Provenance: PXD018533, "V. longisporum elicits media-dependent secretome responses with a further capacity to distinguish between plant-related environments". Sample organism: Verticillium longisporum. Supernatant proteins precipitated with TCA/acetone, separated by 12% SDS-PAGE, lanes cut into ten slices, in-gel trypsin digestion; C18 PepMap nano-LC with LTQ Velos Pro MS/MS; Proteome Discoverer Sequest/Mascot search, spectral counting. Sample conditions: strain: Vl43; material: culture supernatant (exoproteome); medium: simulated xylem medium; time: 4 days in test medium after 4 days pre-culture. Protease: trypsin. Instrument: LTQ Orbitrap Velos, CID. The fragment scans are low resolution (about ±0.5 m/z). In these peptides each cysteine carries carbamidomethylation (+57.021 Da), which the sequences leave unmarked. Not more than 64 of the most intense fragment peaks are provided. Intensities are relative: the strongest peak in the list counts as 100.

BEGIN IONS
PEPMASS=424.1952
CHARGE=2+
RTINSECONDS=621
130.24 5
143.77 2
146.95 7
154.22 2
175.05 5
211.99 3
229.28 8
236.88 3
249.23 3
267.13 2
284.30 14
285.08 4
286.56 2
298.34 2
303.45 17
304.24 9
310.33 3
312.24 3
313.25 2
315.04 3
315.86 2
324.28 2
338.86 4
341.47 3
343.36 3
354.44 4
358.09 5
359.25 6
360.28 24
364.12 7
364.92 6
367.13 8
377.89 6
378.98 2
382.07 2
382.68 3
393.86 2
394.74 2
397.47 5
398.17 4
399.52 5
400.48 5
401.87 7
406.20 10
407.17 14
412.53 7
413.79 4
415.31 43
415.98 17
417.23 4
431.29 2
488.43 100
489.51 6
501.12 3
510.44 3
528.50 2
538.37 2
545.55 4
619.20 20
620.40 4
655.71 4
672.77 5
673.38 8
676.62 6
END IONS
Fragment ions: 303.45 -> y2 | 431.29 -> y3 | 488.43 -> y4 | 229.28 -> b4 | 360.28 -> b5 | 673.38 -> b8 | 154.22 -> b3-H2O | 415.31 -> prec-H2O^2 | 489.51 -> y4 isotope
Candidates, best first:
- GGGGMGQQR	0.99
Formula: C31H54N14O12S; Calculated monoisotopic mass: 846.3766 Da; Neutral mass: 846.376 Da; Residues whose order the peaks leave open: none